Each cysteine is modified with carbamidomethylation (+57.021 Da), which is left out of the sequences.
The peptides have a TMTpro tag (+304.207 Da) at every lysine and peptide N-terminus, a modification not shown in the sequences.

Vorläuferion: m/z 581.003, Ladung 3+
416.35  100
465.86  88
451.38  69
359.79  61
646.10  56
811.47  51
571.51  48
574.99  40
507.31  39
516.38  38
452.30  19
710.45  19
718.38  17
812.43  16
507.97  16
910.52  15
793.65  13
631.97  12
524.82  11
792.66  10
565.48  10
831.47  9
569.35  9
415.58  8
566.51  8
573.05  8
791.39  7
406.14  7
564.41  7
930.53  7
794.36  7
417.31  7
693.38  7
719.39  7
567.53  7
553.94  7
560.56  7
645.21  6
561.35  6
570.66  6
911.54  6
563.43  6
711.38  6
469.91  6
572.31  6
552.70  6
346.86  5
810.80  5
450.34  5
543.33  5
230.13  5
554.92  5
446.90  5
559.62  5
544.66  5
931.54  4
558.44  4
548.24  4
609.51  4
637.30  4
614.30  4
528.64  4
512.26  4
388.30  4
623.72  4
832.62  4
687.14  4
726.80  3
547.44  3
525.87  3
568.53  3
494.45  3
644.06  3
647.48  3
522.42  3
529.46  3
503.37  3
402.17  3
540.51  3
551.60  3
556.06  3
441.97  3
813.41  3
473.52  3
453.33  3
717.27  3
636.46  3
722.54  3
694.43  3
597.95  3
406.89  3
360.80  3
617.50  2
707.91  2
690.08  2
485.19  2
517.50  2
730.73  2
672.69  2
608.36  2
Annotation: 451.38 = y1 +K, 710.45 = y3 +QM, 811.47 = y4 +T, 910.52 = y5 +V, 718.38 = b3 +FEH, 359.79 = b3²⁺, 831.47 = b4 +L, 416.35 = b4²⁺, 930.53 = b5 +V, 465.86 = b5²⁺, 516.38 = b6²⁺ +T, 646.10 = b8²⁺ +QM, 507.31 = b6-H2O²⁺, 571.51 = b7-H2O²⁺, 574.99 = precursor-H2O³⁺, 711.38 = y3 isotope, 719.39 = b3 isotope, 812.43 = y4 isotope, 832.62 = b4 isotope, 911.54 = y5 isotope, 931.54 = b5 isotope
Proposed sequence: FEHLVTQMK
Confidence: firm, 99%
Calculated monoisotopic mass: 1739.9890 Da | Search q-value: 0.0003 | Protein match: GTP-binding protein 2 (GTPBP2, Q9BX10) | Taxon: Homo sapiens

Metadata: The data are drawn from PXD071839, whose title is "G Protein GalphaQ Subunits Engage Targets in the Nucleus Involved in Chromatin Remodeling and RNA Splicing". Source species: Homo sapiens. For digestion, trypsin was used. Acquisition: CID on Orbitrap Fusion. Fragment tolerance: 0.5 m/z.